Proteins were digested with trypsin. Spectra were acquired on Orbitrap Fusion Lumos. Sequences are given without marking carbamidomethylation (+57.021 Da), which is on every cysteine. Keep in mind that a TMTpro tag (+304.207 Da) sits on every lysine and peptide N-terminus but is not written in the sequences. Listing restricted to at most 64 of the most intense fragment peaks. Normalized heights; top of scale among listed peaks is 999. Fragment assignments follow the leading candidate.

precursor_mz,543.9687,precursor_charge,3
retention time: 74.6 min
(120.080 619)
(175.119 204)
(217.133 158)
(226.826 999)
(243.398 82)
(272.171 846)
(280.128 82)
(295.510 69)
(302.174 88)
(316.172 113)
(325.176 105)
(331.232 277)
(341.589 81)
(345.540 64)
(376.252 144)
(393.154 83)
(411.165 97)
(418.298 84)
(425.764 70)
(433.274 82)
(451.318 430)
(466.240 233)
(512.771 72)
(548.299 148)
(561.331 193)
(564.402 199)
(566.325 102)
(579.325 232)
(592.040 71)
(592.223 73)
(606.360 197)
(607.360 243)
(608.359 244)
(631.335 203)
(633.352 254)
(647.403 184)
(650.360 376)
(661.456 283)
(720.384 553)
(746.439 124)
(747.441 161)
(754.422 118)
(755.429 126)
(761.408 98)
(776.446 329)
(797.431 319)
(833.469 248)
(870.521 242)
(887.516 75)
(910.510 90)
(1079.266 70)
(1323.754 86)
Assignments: y1 (175.119), y3 (466.240), y4 (579.325), y5 (650.360), y6 (797.431), y7 (910.510), b1 (433.274), b2 (548.299), b4 (720.384), b5 (833.469), b3-H2O (631.335), F immonium (120.080)
Candidate peptides:
- QDTALFALYQR | confident, 99%
Mods: only the fixed ones; Elemental formula: C68[13C]7H117N17[15N]2O21; Explained intensity: 31%; Backbone bonds with an ion: 8 of 10; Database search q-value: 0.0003; Neutral mass: 1628.884 Da